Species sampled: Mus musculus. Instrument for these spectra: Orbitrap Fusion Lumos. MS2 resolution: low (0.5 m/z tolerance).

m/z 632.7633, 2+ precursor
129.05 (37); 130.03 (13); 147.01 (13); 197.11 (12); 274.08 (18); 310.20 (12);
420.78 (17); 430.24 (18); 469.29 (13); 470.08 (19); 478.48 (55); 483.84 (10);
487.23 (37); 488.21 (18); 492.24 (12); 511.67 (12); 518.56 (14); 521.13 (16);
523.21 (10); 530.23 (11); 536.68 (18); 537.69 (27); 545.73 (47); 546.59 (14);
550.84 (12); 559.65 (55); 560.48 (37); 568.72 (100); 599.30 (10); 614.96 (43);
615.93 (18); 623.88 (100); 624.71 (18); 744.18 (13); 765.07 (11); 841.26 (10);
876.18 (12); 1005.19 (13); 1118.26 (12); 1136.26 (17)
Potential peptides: {"QY(+79.97)QDEGGFLK": "95%"}
PTMs: phosphorylation on Y2; Formula: C53H78N13O21P; Precursor error: -4.1 ppm; Matched intensity: 42%; Bond coverage: 6 of 9; Protein: DNA excision repair protein ERCC-5 (Ercc5, P35689); Protein positions: 265-274; Order not shown by the fragments: Y2-Q3, G6-F8
Fragment assignments: 623.88 = precursor-H2O++; 568.72 = y9++; 614.96 = b4; 129.05 = y1-H2O; 615.93 = b4 isotope; 1136.26 = y9; 521.13 = y5; 147.01 = y1; 1005.19 = b8; 744.18 = b5; 1118.26 = b9; 876.18 = y8-NH3; 765.07 = y7